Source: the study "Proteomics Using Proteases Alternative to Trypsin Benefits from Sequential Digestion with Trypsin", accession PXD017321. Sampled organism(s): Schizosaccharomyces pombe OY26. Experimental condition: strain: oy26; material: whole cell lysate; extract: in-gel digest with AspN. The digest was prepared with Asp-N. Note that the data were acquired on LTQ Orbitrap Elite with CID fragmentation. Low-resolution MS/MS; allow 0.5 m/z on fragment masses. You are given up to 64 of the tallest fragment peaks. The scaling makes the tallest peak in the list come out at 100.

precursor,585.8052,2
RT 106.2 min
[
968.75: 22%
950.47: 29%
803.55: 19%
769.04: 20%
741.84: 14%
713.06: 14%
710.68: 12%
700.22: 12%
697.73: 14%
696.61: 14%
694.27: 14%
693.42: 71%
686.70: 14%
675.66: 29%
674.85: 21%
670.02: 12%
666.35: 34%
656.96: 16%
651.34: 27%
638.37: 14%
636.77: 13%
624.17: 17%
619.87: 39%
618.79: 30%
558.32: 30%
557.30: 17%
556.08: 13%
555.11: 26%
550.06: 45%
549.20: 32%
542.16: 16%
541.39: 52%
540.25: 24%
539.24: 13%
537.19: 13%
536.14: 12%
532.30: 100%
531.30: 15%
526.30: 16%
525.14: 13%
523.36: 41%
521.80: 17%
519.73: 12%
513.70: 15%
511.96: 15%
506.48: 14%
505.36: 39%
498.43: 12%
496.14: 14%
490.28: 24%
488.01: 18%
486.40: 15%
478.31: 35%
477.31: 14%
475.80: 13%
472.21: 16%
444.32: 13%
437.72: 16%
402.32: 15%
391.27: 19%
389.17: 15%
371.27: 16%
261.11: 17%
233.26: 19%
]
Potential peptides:
  FLPFSTSSTLA (secure, 98%)
Molecular formula: C55H83N11O17; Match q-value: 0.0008; Observed mass: 1169.596 Da
Ions assigned: 233.26 = a2 | 261.11 = b2 | 391.27 = y4 | 477.31 = a4 | 478.31 = y5 | 505.36 = b4 | 506.48 = b4 13C | 666.35 = y7 | 693.42 = b6 | 694.27 = b6 13C | 950.47 = b9-18